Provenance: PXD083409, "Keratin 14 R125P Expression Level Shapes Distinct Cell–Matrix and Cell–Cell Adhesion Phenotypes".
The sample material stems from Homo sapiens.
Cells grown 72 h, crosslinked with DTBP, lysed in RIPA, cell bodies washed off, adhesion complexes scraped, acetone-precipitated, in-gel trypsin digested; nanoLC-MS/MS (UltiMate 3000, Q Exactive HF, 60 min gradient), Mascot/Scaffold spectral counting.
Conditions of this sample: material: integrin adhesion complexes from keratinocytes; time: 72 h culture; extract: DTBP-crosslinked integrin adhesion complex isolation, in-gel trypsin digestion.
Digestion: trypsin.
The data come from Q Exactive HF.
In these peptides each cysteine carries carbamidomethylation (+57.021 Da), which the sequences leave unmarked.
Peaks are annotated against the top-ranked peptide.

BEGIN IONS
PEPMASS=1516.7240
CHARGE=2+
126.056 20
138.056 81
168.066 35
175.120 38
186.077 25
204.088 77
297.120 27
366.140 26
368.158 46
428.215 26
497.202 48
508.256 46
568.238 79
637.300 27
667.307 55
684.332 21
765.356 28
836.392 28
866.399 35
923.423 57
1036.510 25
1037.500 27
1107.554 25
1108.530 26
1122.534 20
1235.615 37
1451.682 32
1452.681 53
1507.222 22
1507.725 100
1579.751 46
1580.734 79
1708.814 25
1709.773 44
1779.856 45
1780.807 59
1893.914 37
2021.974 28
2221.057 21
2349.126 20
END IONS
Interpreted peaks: 175.12 y(1)+, 508.26 y(4)+, 637.30 y(5)+, 765.36 y(6)+, 836.39 y(7)+, 923.42 y(8)+, 1036.51 y(9)+, 1107.55 y(10)+, 1452.68 y(13)+, 1580.73 y(15)+, 1709.77 y(16)+, 1780.81 y(17)+, 1893.91 y(18)+, 2021.97 y(19)+, 2221.06 y(21)+, 2349.13 y(22)+, 684.33 b(7)+, 297.12 b(3)-NH3+, 368.16 b(4)-NH3+, 497.20 b(5)-NH3+, 568.24 b(6)-NH3+, 667.31 b(7)-NH3+, 866.40 b(9)-NH3+, 1122.53 b(11)-NH3+, 1235.62 b(12)-NH3+, 1779.86 b(18)-NH3+, 1507.73 prec-H2O++, 428.22 EAVQ internal
Proposed peptide: QQGAEAVQAQQLAEGASEQ[Deamidated]ALSAQEGFER
How sure: toss-up
Measured neutral mass: 3031.433 Da